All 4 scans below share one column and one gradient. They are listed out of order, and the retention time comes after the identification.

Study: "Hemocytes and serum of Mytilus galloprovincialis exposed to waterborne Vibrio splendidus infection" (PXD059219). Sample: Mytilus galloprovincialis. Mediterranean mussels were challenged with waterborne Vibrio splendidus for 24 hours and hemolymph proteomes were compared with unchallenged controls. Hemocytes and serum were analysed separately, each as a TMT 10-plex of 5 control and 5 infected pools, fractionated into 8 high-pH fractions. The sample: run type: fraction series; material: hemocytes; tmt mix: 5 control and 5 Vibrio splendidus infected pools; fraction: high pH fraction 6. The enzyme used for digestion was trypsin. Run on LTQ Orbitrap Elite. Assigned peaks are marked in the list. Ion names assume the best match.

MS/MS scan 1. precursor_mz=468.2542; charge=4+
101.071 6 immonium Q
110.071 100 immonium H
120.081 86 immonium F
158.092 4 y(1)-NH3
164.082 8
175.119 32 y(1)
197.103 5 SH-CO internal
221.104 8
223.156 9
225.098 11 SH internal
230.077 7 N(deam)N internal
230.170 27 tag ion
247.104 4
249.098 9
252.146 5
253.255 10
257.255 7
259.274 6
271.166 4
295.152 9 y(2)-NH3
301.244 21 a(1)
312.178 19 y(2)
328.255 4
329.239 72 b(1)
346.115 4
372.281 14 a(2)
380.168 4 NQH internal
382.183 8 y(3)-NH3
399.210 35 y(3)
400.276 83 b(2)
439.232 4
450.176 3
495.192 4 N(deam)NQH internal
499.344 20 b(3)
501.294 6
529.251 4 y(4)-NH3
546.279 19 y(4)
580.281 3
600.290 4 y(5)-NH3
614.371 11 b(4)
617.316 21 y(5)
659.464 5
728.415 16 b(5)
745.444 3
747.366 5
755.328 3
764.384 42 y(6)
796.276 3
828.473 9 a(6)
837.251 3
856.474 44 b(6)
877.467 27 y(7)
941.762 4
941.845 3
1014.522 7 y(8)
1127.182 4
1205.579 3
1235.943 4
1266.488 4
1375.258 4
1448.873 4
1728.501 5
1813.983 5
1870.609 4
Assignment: (tmt)-VAVN(deam)NQHLFAFSHR (90%) / (tmt)-VAVNN(deam)QHLFAFSHR (10%)
These differ only in where the modification sits.
tR = 100.8 min

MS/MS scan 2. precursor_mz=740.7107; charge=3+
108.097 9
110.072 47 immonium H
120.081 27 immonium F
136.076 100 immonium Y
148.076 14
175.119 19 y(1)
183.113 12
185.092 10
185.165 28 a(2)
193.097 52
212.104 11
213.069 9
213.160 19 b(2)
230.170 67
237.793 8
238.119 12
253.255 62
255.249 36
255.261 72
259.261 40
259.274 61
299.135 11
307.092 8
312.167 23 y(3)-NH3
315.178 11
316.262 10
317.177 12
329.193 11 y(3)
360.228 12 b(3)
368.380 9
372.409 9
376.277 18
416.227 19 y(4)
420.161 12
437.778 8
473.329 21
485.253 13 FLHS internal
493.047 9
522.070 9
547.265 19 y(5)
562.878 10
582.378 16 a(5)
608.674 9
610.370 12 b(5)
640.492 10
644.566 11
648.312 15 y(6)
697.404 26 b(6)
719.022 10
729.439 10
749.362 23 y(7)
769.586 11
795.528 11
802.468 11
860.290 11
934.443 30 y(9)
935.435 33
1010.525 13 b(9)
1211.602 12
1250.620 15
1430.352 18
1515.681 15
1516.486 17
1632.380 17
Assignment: VLFLHSPESYINATTMSPGR (99%)
tR = 126.5 min

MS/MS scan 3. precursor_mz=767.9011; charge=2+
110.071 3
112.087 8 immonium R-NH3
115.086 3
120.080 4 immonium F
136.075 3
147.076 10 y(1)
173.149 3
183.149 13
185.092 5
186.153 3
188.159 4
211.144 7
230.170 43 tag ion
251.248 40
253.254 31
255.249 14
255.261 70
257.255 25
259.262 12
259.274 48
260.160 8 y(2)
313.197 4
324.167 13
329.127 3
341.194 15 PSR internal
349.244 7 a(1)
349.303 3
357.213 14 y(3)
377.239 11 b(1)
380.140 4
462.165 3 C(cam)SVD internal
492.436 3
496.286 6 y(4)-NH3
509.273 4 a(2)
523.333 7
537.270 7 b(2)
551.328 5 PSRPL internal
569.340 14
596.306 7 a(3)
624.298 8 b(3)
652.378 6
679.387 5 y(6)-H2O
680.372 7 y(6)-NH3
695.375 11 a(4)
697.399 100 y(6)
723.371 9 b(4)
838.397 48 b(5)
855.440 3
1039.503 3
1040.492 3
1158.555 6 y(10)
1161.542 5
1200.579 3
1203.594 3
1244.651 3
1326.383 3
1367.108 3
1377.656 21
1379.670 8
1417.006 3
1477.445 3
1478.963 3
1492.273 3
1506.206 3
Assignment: (tmt)-FC(cam)SVDPSRPLQ (99%)
tR = 105.5 min

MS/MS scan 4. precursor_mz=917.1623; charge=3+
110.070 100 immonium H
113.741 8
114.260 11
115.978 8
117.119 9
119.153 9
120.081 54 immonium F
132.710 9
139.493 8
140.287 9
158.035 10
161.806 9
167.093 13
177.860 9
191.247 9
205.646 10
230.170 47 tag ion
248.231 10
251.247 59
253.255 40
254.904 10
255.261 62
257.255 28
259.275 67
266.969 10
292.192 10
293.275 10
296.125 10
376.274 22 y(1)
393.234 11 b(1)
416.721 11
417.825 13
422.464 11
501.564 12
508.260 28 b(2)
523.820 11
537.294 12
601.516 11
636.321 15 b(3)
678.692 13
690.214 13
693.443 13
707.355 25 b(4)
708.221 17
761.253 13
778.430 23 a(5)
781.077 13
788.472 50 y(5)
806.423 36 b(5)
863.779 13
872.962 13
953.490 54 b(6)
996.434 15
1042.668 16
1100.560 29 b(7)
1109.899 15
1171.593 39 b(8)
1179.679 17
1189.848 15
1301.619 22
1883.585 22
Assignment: (tmt)-YN(deam)QAVFFAHLNPSELPEVSK(tmt) (99%)
tR = 164.0 min